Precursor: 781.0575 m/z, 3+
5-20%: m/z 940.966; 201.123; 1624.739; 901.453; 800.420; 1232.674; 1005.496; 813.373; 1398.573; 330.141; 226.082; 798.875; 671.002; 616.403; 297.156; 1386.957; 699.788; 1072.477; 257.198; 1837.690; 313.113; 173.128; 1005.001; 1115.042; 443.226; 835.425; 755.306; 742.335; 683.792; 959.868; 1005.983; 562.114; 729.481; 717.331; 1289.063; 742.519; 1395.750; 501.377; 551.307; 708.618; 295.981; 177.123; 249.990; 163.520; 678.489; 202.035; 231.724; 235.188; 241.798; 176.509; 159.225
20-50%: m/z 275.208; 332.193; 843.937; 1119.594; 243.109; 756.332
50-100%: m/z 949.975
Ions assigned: {"y(2)": 275.21, "y(4)": 501.38, "y(5)": 616.40, "y(9)": 1119.59, "y(10)": 1232.67, "y(11)": 1395.75, "y(13)^2+": 800.42, "y(14)^2+": 843.94, "y(15)^2+": 901.45, "y(16)^2+": 949.98, "b(2)": 201.12, "b(4)": 443.23, "b(7)": 742.34, "y(2)-H2O": 257.20, "y(14)-NH3^2+": 835.43, "y(16)-H2O^2+": 940.97, "y(17)-H2O^2+": 1005.00, "y(17)-NH3^2+": 1005.50, "b(3)-H2O": 297.16, "a(2)": 173.13, "int NQ": 243.11, "int SNQ": 330.14}
Top candidate: LSNQPDSGFYLHNHDDLIKK, 99%
Molecular formula: C104H157N29O33; Theoretical neutral mass: 2340.1499 Da; Precursor mass error: +0.3 ppm; From protein: Acyl-protein synthetase LuxE domain-containing protein (Fjoh_0548, A5FMH9); Protein positions: 144-163; Stretches of unproven order: L1-S2, N3-Q4, G8-F9, H12-D15

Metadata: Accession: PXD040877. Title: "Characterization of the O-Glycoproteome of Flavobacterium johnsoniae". The biological source of the sample is Flavobacterium johnsoniae UW101. Sample details: strain: UW101; extract: SDS-PAGE gel bands, trypsin digest. Protease: trypsin. Measurements were performed with Orbitrap Fusion Lumos as the instrument.